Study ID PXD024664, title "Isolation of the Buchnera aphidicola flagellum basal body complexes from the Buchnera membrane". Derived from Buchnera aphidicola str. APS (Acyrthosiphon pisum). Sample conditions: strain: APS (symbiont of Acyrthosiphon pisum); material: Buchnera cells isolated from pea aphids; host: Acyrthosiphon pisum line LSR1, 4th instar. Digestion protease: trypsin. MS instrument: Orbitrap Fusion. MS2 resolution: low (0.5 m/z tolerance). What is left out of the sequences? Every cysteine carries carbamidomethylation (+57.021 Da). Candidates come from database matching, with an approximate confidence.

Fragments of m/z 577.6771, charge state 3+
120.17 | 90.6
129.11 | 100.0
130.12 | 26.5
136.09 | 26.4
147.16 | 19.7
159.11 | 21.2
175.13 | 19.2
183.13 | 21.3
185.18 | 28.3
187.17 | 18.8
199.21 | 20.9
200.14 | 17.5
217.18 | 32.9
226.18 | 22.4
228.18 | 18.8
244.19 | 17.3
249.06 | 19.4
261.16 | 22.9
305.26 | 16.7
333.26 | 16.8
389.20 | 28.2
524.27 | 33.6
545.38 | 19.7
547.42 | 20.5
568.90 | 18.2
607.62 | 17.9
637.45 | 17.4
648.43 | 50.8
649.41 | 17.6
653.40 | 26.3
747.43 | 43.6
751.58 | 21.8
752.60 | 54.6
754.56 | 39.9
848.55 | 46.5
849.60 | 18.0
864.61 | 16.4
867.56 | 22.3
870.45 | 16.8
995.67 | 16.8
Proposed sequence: KVPQALNILTYTNKK
Match probability: 98%
Alternative assignments: n/a
Modified residues: none
Intensity explained: 38%
Bond coverage: 9 of 14
Source protein: Large ribosomal subunit protein uL22 (rplV, P57586)
Observed mass: 1730.009 Da
Annotation:
* 129.11 = y1-H2O
* 136.09 = Imm-Y
* 147.16 = y1
* 228.18 = b2
* 389.20 = y3
* 524.27 = b5
* 637.45 = b6
* 653.40 = y5
* 751.58 = b7
* 752.60 = y13²⁺
* 754.56 = y6
* 864.61 = b8
* 867.56 = y7